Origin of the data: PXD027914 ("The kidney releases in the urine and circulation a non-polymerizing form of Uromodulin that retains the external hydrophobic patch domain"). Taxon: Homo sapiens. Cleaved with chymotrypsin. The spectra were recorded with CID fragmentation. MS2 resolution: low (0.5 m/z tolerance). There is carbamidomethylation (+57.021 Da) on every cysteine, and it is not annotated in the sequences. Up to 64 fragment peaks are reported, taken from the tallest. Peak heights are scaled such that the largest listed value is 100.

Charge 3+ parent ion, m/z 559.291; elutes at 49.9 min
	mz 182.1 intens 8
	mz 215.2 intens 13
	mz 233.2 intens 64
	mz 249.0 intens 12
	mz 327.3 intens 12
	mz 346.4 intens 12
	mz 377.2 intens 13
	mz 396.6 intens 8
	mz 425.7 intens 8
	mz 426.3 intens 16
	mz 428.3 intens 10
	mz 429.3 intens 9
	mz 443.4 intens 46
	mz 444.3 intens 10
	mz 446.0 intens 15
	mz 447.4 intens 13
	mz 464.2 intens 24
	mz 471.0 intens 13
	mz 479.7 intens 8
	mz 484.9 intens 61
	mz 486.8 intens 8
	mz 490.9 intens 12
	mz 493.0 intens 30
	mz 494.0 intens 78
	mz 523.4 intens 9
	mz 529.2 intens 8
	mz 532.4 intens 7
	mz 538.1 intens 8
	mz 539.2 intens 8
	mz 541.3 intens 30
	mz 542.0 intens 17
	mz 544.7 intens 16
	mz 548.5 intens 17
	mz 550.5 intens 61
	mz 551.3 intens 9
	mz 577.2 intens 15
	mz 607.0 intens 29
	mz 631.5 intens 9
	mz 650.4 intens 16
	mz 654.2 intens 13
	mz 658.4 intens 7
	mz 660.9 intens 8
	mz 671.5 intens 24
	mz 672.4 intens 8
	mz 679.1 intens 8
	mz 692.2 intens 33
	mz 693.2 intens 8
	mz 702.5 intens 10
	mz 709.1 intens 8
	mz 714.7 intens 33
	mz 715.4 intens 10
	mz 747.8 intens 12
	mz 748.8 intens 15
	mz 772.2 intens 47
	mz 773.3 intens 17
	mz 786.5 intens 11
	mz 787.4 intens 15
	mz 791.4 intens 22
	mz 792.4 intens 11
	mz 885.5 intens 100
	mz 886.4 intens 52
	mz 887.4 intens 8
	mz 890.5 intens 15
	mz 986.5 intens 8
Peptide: TPKVTCVVVDISKDD (0.99)
Modifications: only the fixed ones
Chemical formula: C71H122N18O26S
Calculated monoisotopic mass: 1674.8498 Da
Matched intensity: 52%
Cleavages seen: 10 of 14
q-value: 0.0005
Neutral mass: 1674.851 Da
Fragment assignments: 249.0 -> y2 +DD, 377.2 -> y3 +K, 464.2 -> y4 +S, 577.2 -> y5 +I, 692.2 -> y6 +D, 791.4 -> y7 +V, 890.5 -> y8 +V, 446.0 -> y8++, 327.3 -> b3 +TPK, 426.3 -> b4 +V, 786.5 -> b7 +TCV, 885.5 -> b8 +V, 443.4 -> b8++, 493.0 -> b9++ +V, 550.5 -> b10++ +D, 607.0 -> b11++ +I, 650.4 -> b12++ +S, 714.7 -> b13++ +K, 772.2 -> b14++ +D, 182.1 -> b2-NH3, 541.3 -> b10-H2O++, 693.2 -> y6 13C, 792.4 -> y7 13C, 886.4 -> b8 13C